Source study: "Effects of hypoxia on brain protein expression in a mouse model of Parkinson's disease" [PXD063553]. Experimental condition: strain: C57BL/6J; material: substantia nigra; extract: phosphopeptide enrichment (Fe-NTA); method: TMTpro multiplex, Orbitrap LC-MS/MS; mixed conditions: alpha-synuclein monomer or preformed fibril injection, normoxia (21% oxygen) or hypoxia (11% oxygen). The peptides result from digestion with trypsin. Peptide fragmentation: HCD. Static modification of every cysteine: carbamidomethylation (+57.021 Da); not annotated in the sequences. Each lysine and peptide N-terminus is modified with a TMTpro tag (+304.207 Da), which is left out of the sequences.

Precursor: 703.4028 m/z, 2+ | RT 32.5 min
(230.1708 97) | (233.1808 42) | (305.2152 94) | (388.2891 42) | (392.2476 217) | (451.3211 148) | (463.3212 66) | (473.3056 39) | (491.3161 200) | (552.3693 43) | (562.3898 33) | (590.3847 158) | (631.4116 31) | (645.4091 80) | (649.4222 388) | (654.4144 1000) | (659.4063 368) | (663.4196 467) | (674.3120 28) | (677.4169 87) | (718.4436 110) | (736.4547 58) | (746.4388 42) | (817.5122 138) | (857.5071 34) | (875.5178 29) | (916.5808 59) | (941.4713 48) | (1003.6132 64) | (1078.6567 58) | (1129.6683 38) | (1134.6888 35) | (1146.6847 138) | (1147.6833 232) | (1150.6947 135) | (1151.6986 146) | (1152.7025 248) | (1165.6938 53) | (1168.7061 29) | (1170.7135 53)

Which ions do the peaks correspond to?
305.2152 (tag ion), 392.2476 (b(1)+), 451.3211 (y(1)+), 463.3212 (a(2)+), 473.3056 (b(2)-H2O+), 491.3161 (b(2)+), 552.3693 (y(2)+), 562.3898 (a(3)+), 590.3847 (b(3)+), 631.4116 (y(3)-H2O+), 649.4222 (y(3)+), 654.4144 (precursor-H3PO4++), 659.4063 (b(4)-H3PO4+), 718.4436 (y(4)-H3PO4+), 817.5122 (y(5)-H3PO4+), 857.5071 (b(6)-H3PO4+), 916.5808 (y(6)-H3PO4+)

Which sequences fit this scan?
SVVS(ph)PTK (99%)

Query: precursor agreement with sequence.
The error is +2.5 ppm, given a calculated m/z of 703.4010.

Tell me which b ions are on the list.
b1, b2 and b3.